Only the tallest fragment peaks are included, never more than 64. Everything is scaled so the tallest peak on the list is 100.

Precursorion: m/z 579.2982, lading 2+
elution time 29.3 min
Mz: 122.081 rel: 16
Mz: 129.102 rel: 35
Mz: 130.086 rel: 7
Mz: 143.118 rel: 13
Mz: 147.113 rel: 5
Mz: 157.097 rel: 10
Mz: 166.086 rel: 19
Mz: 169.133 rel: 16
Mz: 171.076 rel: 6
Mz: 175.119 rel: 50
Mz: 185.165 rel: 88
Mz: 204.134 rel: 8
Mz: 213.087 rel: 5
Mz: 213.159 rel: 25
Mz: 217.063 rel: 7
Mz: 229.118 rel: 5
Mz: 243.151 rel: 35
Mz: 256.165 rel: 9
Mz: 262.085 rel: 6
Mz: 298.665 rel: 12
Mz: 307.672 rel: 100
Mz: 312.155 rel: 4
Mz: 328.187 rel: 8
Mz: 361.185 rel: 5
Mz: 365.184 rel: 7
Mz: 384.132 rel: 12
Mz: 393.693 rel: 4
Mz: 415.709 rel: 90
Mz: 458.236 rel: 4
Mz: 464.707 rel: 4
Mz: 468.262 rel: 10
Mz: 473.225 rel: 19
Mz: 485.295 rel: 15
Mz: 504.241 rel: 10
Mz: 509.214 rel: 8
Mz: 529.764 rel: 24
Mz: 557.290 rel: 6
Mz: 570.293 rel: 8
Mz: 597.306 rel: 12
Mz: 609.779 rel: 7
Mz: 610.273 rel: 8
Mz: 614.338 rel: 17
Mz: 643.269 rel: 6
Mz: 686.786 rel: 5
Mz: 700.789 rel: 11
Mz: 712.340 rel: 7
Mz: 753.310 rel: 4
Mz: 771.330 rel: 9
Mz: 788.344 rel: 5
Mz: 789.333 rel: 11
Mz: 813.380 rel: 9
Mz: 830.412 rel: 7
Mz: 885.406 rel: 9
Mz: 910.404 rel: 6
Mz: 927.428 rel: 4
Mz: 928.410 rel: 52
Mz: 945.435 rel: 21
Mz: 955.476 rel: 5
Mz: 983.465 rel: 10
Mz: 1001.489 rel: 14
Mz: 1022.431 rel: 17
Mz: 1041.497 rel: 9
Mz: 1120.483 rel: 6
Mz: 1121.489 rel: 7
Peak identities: [(175.119, "y1"), (485.295, "y4"), (614.338, "y5"), (307.672, "y5²⁺"), (365.184, "y6²⁺"), (830.412, "y7"), (415.709, "y7²⁺"), (945.435, "y8"), (473.225, "y8²⁺"), (529.764, "y9²⁺"), (213.159, "b2"), (328.187, "b3"), (983.465, "b9"), (468.262, "y4-NH3"), (597.306, "y5-NH3"), (298.665, "y5-H2O²⁺"), (712.340, "y6-NH3"), (813.380, "y7-NH3"), (927.428, "y8-H2O"), (928.410, "y8-NH3"), (464.707, "y8-NH3²⁺"), (1041.497, "y9-NH3"), (185.165, "a2"), (570.293, "p-H2O²⁺"), (229.118, "internal ID")]
Rank 1: VIDTDEGPRR
Confidence in the match: near certain
Modified residues: none
Elemental formula: C47H80N16O18
Share of listed intensity explained: 62%
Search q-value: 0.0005
Species: Cupriavidus metallidurans
Precursor neutral mass: 1156.582 Da
Specificity: one end was not made by the enzyme
Order not fixed by the main ion series: G7-R9

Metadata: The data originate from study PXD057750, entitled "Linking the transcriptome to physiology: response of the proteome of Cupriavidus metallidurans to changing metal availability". The biological material was derived from Cupriavidus metallidurans CH34. Sample conditions: medium: Tris-buffered mineral salt medium with sodium gluconate. The protein sample was treated with trypsin for digestion. For these measurements the instrument was Orbitrap Exploris 480 and fragmentation was done by HCD.